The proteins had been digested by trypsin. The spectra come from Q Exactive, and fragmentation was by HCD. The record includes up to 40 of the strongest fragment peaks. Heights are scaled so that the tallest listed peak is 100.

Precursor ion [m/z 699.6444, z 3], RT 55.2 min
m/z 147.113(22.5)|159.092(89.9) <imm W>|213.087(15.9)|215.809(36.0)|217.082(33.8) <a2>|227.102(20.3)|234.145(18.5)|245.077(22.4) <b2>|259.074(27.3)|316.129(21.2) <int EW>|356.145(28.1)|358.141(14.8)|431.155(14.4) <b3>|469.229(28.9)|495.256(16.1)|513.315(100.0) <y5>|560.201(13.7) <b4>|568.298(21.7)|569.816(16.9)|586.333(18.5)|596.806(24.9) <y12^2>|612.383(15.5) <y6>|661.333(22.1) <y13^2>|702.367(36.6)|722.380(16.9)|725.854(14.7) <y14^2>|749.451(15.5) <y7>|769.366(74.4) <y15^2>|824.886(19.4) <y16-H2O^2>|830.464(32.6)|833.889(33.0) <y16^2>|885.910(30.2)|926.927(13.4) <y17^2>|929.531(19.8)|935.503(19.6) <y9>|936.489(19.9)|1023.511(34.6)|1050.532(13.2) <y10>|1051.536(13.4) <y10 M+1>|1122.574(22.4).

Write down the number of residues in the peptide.
Peptide length = 19 residues.

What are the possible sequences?
DEWESEEAADGEHVPLAGR
Confidence: 0.99

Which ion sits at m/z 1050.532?
Ion y10 is the peak at m/z 1050.532: the last 10 residues (DGEHVPLAGR), charge 1+.

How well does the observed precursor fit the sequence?
That is an error of +1.5 ppm, since the calculated m/z is 699.6434.

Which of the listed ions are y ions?
y5, y6, y7, y9, y10, y12, y13, y14, y15, y16 and y17.